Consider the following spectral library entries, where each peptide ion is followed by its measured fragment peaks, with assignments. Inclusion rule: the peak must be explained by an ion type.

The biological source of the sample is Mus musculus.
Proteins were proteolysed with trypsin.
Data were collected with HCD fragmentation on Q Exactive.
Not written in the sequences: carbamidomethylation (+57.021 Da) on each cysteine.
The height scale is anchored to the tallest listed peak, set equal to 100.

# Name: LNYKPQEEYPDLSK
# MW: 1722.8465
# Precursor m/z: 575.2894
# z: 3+
mz[129.103]=100 <y1-H2O>; mz[130.087]=9 <y1-NH3>; mz[136.076]=53 <imm(Y)>; mz[147.113]=19 <y1>; mz[183.113]=33 <int LS-H2O>; mz[198.124]=6 <int PQ-CO>; mz[200.140]=10 <a2>; mz[201.123]=3 <int LS>; mz[211.108]=23 <b2-NH3>; mz[213.088]=21 <int PD>;
mz[216.135]=5 <y2-H2O>; mz[226.119]=23 <int PQ>; mz[228.135]=31 <b2>; mz[234.145]=34 <y2>; mz[250.119]=38 <int NY-CO>; mz[278.114]=15 <int NY>; mz[280.158]=15 <y5^2+>; mz[292.166]=19 <int YK>; mz[326.172]=11 <int PDL>; mz[347.229]=35 <y3>;
mz[355.162]=19 <int PQE>; mz[391.196]=6 <b3>; mz[406.207]=3 <int NYK>; mz[413.205]=10 <int PDLS>; mz[462.259]=9 <y4>; mz[484.203]=18 <int PQEE>; mz[502.262]=6 <b4-NH3>; mz[541.298]=7 <y5-H2O>; mz[546.253]=5 <y9-NH3^2+>; mz[559.310]=93 <y5>;
mz[594.279]=6 <y10-H2O^2+>; mz[603.289]=43 <y10^2+>; mz[647.267]=12 <int PQEEY>; mz[658.828]=5 <y11-NH3^2+>; mz[667.336]=19 <y11^2+>; mz[722.374]=33 <y6>; mz[748.863]=7 <y12^2+>; mz[797.375]=7 <y13-NH3^2+>; mz[805.890]=16 <y13^2+>; mz[833.406]=4 <y7-H2O>;
mz[851.417]=15 <y7>; mz[856.416]=3 <b7-NH3>; mz[962.448]=4 <y8-H2O>; mz[980.462]=17 <y8>; mz[985.468]=4 <b8-NH3>; mz[1002.485]=5 <b8>; mz[1091.485]=5 <y9-NH3>; mz[1108.523]=5 <y9>; mz[1188.537]=7 <y10-NH3>; mz[1205.572]=83 <y10>
END
Conf.: 99%